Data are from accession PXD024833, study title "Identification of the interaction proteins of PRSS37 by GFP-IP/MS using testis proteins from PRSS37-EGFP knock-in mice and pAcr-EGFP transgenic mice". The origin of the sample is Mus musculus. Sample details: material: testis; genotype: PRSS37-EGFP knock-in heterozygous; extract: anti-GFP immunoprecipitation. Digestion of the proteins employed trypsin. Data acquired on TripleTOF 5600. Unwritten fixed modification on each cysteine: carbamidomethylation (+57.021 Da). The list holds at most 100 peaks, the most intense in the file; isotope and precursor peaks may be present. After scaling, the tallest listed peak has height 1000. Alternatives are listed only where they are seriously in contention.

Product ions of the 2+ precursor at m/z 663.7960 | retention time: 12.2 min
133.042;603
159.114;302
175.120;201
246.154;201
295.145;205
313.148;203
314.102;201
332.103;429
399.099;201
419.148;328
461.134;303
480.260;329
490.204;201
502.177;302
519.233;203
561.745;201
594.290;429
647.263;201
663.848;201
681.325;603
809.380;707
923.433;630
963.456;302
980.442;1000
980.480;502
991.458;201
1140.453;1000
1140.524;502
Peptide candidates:
1) SVCGNQSNAYAR, very strong
Modifications: only the fixed ones | Molecular formula: C52H83N19O20S | Precursor error: -0.6 ppm | Share of listed intensity explained: 58% | Bond coverage: 9 of 11 | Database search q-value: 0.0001 | Protein's organism: Mus musculus | Neutral mass: 1325.577 Da
Marked peaks: 980.442 y9; 1140.453 y10; 809.380 y7; 923.433 y8; 133.042 C(cam) immonium; 681.325 y6; 594.290 y5; 480.260 y4; 159.114 a2; 175.120 y1; 246.154 y2; 561.745 y10-H2O 2+